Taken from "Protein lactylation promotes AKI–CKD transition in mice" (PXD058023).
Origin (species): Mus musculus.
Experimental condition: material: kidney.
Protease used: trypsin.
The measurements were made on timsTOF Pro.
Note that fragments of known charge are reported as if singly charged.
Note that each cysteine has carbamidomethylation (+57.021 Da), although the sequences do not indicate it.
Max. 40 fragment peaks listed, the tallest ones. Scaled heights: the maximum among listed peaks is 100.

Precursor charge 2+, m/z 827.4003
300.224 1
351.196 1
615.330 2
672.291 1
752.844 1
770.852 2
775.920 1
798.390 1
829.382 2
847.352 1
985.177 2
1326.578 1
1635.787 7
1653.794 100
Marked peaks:
* 300.22 = a_2
* 351.20 = y_3
* 615.33 = b_5
* 672.29 = b_11-NH3^2+
* 770.85 = y_12^2+
* 1326.58 = y_11
* 1653.79 = p
Candidate: IK[hydroxyisobutyryl]TADHQYMEGFK (prob. 40%); something else (prob. 60%)
Observed mass: 1652.786 Da